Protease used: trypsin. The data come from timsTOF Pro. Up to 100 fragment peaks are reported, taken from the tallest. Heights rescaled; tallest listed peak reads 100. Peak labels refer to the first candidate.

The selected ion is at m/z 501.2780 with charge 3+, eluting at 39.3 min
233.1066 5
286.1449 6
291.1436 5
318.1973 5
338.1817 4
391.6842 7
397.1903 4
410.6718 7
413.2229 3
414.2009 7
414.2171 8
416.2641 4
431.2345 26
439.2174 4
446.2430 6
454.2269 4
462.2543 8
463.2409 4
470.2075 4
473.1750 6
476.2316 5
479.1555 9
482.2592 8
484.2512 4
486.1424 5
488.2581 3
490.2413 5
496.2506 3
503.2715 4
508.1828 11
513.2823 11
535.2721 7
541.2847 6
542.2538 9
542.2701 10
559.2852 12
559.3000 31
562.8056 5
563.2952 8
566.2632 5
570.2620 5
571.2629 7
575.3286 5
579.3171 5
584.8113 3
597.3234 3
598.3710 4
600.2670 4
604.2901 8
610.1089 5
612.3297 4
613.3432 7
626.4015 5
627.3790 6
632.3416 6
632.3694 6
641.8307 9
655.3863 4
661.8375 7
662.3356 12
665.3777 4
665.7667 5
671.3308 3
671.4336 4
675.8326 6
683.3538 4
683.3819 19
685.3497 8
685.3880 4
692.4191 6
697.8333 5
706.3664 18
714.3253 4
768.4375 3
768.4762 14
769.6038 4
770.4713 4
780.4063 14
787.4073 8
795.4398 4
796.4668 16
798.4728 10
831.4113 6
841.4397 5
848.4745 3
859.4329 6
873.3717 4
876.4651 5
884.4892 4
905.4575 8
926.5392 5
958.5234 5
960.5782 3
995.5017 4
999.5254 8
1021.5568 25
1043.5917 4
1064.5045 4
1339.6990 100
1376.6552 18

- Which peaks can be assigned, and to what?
  y4-H2O	413.2229
int. ENIG	414.2009
y4-NH3	414.2171
y4	431.2345
int. GLFQ	446.2430
b4-NH3	496.2506
b4	513.2823
y5-NH3	542.2701
y5	559.3000
b10-NH3++	584.8113
a6	655.3863
b6-H2O	665.3777
b6	683.3819
y6	706.3664
a7	768.4762
b7	796.4668
y8-NH3	859.4329
y8	876.4651

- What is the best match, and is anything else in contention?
  LRENIGLFQNAAR
Match probability: 99%

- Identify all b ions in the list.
  b4, b6 and b7.

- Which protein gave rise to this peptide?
  Calponin-homology (CH) domain-containing protein (EDS130_LOCUS39891, A0A815EXA6, Adineta ricciae), residues 74 to 86; number of other genes with the same peptide: 4.